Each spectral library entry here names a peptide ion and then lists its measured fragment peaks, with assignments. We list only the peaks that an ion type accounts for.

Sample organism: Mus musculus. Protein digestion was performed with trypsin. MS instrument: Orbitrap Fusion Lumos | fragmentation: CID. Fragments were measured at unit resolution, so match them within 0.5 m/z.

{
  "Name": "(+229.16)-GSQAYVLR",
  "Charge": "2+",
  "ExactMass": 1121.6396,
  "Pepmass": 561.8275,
  "MZ": [175.0, 271.2, 287.2, 370.2, 374.3, 387.2, 474.3, 502.1, 545.2, 550.4, 553.1, 573.2, 621.4, 708.3, 718.4, 736.3, 737.3, 749.3, 807.4, 835.3, 948.6],
  "h": [22, 19, 9, 8, 8, 7, 4, 21, 12, 18, 63, 41, 9, 7, 4, 84, 9, 9, 14, 100, 85],
  "assignment": ["y1", "y2-17", "b1", "y3-17", "b2", "y3", "a3", "b3", "a4", "y4", "precursor-18^2", "b4", "y5", "a5", "b5-18", "b5", "b5+i", "y6", "a6", "b6", "b7"]
}
Reliability: 99%

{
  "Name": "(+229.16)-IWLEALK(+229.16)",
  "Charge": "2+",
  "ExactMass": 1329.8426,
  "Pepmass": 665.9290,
  "MZ": [315.2, 343.2, 376.3, 489.2, 501.3, 529.3, 530.3, 560.4, 561.4, 642.4, 643.5, 656.8, 689.3, 690.3, 771.4, 802.4, 842.3, 988.6, 989.7],
  "h": [17, 42, 36, 22, 13, 45, 8, 49, 13, 33, 8, 43, 36, 9, 44, 39, 26, 100, 9],
  "assignment": ["a1", "b1", "y1", "y2", "a2", "b2", "b2+i", "y3", "y3+i", "b3", "b3+i", "precursor-18^2", "y4", "y4+i", "b4", "y5", "b5", "y6", "y6+i"]
}
Reliability: 90%
Alternatives: (+229.16)-LWLEAIK(+229.16), 10%

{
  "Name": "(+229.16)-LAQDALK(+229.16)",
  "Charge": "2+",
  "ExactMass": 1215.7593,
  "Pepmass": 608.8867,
  "MZ": [315.2, 343.3, 376.2, 414.2, 489.4, 560.4, 561.3, 600.2, 657.3, 675.4, 728.3, 803.4, 813.4, 841.4, 842.4, 874.5],
  "h": [10, 22, 58, 20, 11, 88, 5, 100, 92, 14, 15, 19, 14, 28, 3, 45],
  "assignment": ["a1", "b1", "y1", "b2", "y2", "y3", "y3+i", "precursor-18^2", "b4", "y4", "b5", "y5", "a6", "b6", "b6+i", "y6"]
}
Reliability: 95%

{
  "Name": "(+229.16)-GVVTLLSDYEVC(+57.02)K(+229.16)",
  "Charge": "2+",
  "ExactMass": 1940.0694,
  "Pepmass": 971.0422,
  "MZ": [358.4, 376.3, 386.3, 485.3, 536.3, 568.3, 586.4, 635.3, 681.4, 699.3, 812.4, 899.5, 927.5, 961.9, 1014.5, 1042.3, 1129.4, 1177.6, 1242.6, 1306.6, 1355.8, 1405.8, 1456.9, 1555.9, 1565.9],
  "h": [24, 18, 32, 24, 35, 14, 37, 29, 16, 56, 72, 24, 100, 46, 75, 21, 92, 12, 63, 29, 43, 14, 55, 32, 11],
  "assignment": ["a2 or y1-18", "y1", "b2", "b3", "y2", "b4-18", "b4", "y3", "b5-18", "b5", "b6", "b7", "y5", "precursor-18^2", "b8", "y6", "y7", "b9", "y8", "b10", "y9", "b11", "y10", "y11", "b12"]
}
Reliability: 99%